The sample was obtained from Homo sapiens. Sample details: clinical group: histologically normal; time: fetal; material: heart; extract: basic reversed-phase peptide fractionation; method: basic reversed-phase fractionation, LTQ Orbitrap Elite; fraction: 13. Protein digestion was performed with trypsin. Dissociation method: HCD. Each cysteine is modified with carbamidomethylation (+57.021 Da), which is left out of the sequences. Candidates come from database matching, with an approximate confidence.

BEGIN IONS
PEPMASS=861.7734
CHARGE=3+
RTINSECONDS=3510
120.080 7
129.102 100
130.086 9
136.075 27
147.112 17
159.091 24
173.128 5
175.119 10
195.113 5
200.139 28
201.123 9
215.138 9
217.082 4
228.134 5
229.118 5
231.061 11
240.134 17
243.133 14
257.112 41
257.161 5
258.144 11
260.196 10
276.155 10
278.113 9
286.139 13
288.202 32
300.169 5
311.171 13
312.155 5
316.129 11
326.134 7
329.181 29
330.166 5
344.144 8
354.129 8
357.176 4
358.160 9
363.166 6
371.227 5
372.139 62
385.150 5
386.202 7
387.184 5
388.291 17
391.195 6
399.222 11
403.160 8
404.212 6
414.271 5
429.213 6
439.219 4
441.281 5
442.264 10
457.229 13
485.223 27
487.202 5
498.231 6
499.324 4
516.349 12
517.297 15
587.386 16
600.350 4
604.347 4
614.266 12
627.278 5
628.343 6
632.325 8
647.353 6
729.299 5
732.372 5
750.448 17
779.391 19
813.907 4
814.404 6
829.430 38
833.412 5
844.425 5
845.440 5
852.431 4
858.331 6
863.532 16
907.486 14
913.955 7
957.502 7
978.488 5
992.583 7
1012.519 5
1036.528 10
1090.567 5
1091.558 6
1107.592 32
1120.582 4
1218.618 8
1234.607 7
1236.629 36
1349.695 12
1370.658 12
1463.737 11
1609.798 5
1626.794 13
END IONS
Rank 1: AKELWQ(deam)SIYNLEAEKFDLQEK - confident
Calculated monoisotopic mass: 2582.2904 Da | Precursor mass error: +3.1 ppm | Source protein: Troponin T, cardiac muscle (TNNT2, P45379) | Position in protein: 243-263 | Precursor neutral mass: 2582.298 Da
Ions assigned: 129.102: y1-H2O, 329.181: b3, 200.139: b2, 136.075: Y immonium, 159.091: W immonium, 779.391: y6, 147.112: y1, 517.297: y4, 907.486: y7, 311.171: b3-H2O, 1626.794: y13, 1349.695: y11, 1463.737: y12, 258.144: y2-H2O, 276.155: y2, 442.264: b4, 1036.528: y8, 130.086: y1-NH3, 632.325: y5, 403.160: internal WQ(deam)S, 957.502: b8, 120.080: F immonium, 386.202: y3-H2O, 913.955: y15++, 1234.607: b10, 429.213: internal ELW, 391.195: internal IYN, 814.404: y13++ isotope, 628.343: b5, 404.212: y3, 385.150: internal WQ(deam)S-H2O, 414.271: a4, 387.184: y3-NH3, 312.155: b3-NH3, 371.227: internal KEL, 978.488: y16++, 330.166: internal Q(deam)SI, 732.372: y12++, 844.425: b7, 357.176: internal NLE, 813.907: y13++, 600.350: a5